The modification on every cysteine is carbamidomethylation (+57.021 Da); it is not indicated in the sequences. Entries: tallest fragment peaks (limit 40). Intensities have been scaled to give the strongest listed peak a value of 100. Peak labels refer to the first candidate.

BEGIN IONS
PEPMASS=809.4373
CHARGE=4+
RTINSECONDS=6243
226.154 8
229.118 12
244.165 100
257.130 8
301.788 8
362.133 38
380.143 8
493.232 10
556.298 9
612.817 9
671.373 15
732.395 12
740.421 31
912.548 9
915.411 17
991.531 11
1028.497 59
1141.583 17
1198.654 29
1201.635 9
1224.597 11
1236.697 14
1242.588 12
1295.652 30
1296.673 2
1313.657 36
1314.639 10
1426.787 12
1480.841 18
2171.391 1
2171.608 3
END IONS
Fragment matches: 226.15: y2-H2O+, 244.17: y2+, 362.13: b3-H2O+, 380.14: b3+, 493.23: b4+, 612.82: b11-H2O++, 671.37: y6+, 740.42: y14++, 912.55: y8+, 915.41: b8+, 1028.50: b9+, 1141.58: b10+, 1198.65: y11+, 1224.60: b11-H2O+, 1295.65: b12-H2O+, 1313.66: b12+
What it could be:
* DTYIAVDHLITALAEEPAITNALKEANIPK [0.90]
PTMs: none | Theoretical neutral mass: 3233.7184 Da | Mass error: +0.5 ppm | Cleavages seen: 11 of 29 | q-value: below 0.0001 | Taxon: Sordaria macrospora | Measured neutral mass: 3233.720 Da

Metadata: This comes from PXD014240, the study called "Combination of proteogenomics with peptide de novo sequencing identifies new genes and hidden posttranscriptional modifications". Sample species: Sordaria macrospora. Experimental condition: strain: R19027 (wild type); genotype: wild type; genome: PRJNA391581; material: mycelium; time: 7 days; medium: BMM liquid medium; method: trypsin digestion, pH 8. Enzymatic digestion was performed using trypsin.